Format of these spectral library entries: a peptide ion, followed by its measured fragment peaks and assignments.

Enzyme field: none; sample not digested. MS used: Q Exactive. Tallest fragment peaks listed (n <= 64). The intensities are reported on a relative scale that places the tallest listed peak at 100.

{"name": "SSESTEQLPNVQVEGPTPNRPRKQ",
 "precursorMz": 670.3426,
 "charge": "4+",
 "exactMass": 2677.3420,
 "ms2": [[147.077,11,"y(1)"],[157.061,2,"b(2)-18"],[167.082,5],[168.880,2],[171.077,5,"int. ST-18"],[175.072,3,"b(2)"],[184.108,3,"int. PN-28"],[189.088,4,"int. ST"],[199.072,4,"int. SE-18"],[203.103,4],[212.103,23,"int. PN"],[217.082,3,"int. SE"],[226.154,3],[240.098,3],[286.104,11,"b(3)-18"],[300.119,4],[304.114,3,"b(3)"],[311.172,13,"int. PNV"],[359.156,4,"int. TEQ"],[422.204,3],[439.230,15,"int. PNVQ"],[446.188,4,"int. STEQ"],[456.913,3],[491.262,4],[497.273,3],[502.792,5],[523.253,4],[547.314,9,"y(9)(2+)"],[558.309,3],[567.314,18,"y(10)-17(2+)"],[575.826,60,"y(10)(2+)"],[603.225,5,"b(6)-18"],[606.331,26,"y(16)(3+)"],[617.845,3],[623.321,3],[631.833,4,"y(11)-17(2+)"],[640.346,63,"y(11)(2+)"],[644.024,3,"y(17)(3+)"],[680.878,12,"y(12)-18(2+)"],[689.883,62,"y(12)(2+)"],[713.278,4],[744.907,4,"y(13)-18(2+)"],[745.397,13,"y(13)-17(2+)"],[749.296,15,"b(7)"],[753.911,39,"y(13)(2+)"],[794.924,3,"y(14)-17(2+)"],[803.446,26,"y(14)(2+)"],[826.359,4],[844.367,5,"b(8)-18"],[851.953,5,"y(15)-17(2+)"],[860.468,17,"y(15)(2+)"],[862.379,11,"b(8)"],[865.950,6],[878.496,4,"y(7)-17"],[900.483,17,"y(16)-17(2+)"],[908.993,100,"y(16)(2+)"],[965.536,4,"y(17)(2+)"],[2096.833,4]]}
ID confidence: 0.99